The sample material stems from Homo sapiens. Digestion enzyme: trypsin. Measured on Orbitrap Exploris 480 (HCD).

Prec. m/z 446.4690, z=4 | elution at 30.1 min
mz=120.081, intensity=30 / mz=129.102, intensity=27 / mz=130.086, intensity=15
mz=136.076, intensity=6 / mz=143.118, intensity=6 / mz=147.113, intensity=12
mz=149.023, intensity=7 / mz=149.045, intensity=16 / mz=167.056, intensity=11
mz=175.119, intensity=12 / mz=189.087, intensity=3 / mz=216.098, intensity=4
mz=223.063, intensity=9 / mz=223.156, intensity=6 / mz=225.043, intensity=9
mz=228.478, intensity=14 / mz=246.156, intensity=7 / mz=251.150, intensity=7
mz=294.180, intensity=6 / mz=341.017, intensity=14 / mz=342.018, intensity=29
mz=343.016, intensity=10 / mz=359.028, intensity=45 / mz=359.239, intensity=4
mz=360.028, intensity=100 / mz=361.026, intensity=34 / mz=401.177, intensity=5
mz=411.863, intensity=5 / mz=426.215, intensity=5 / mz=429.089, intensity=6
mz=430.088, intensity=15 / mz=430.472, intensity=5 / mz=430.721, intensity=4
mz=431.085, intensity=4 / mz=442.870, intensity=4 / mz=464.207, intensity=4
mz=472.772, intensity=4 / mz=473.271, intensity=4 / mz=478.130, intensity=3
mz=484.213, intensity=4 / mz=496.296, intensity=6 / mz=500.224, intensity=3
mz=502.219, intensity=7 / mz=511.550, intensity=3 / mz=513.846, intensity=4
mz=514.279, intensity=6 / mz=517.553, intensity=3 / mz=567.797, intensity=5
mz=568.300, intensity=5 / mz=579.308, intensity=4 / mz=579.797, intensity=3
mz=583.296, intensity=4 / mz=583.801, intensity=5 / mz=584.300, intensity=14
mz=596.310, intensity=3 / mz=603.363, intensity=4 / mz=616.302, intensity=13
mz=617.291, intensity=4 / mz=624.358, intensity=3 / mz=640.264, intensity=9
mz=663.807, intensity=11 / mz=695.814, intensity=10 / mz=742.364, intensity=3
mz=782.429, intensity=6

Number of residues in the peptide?
14 amino acid residues.

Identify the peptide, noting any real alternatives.
DRETM[Oxidation]GHRYVEVFK
Est. probability: 99%

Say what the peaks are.
imm(F) at 120.081, y1-H2O at 129.102, y1-NH3 at 130.086, imm(Y) at 136.076, y1 at 147.113, y2 at 294.180, b3 at 401.177, p-CH4SO^4+ at 430.472, p-CH4SO^4+ 13C at 430.721, b11^3+ at 464.207, b4-H2O at 484.213, b8^2+ at 500.224, b4 at 502.219, y9^2+ at 567.797, y9^2+ 13C at 568.300, b11^2+ at 695.814
Probably co-isolated: QQREDITQSAQHALR (4+), giving y1 at 175.119, y3 at 359.239, y4 at 496.296, y5 at 624.358, y7 at 782.429